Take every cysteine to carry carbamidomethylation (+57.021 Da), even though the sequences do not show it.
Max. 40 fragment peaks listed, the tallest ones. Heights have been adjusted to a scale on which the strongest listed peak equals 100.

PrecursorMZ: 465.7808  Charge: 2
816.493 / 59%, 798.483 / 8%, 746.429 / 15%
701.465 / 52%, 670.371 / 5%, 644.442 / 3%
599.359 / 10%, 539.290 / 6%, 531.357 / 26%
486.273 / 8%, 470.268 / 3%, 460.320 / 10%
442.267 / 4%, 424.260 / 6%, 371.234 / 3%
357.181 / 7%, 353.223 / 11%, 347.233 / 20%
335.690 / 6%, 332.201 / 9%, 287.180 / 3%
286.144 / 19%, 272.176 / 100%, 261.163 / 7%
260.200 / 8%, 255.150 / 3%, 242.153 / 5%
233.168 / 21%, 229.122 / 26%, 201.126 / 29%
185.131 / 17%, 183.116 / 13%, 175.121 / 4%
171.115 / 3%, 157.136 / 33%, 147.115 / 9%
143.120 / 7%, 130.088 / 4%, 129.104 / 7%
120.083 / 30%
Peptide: ALFIVDPR
Match confidence: 0.98
Modified residues: none
Formula: C44H71N11O11
Monoisotopic mass: 929.5335 Da
Mass error: +14.6 ppm
Bonds covered: 5 of 7
Source protein: Small ribosomal subunit protein uS2 (rpsB, A0A1D2K665)
Taxon: Brochothrix thermosphacta
Precursor neutral mass: 929.547 Da
Cleavage: one end was not made by the enzyme
Peak labels: F immonium (120.083), a2 (157.136), y1 (175.121), b2 (185.131), y2-NH3 (255.150), y2 (272.176), b3 (332.201), y4 (486.273), y5 (599.359), y6 (746.429)

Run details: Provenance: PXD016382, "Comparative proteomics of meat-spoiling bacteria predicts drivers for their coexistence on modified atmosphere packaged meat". The peptides come from proteins digested with trypsin. These are HCD spectra acquired on Q Exactive HF-X.